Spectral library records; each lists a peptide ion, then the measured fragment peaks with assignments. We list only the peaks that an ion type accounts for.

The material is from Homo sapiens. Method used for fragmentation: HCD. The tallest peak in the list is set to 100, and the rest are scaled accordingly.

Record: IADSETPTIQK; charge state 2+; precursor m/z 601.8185
129.103 / 3% = y1-H2O, 130.086 / 3% = y1-NH3, 147.113 / 10% = y1, 157.134 / 60% = a2, 171.113 / 9% = internal TP-CO, 175.071 / 2% = internal DS-CO, 185.129 / 42% = b2, 199.108 / 5% = internal TP, 203.066 / 4% = internal DS, 217.083 / 3% = internal SE,
242.149 / 3% = internal IQ, 257.161 / 4% = y2-H2O, 258.144 / 13% = y2-NH3, 275.173 / 20% = y2, 300.155 / 20% = b3, 388.254 / 9% = y3, 433.155 / 4% = internal DSET, 440.249 / 12% = internal PTIQ, 489.305 / 4% = y4, 586.356 / 73% = y5,
687.404 / 43% = y6, 797.366 / 6% = b8-H2O, 816.443 / 16% = y7, 903.476 / 30% = y8, 1000.501 / 16% = y9-H2O, 1018.505 / 100% = y9, 1071.529 / 4% = y10-H2O, 1089.541 / 59% = y10
Reliability: very strong, 99%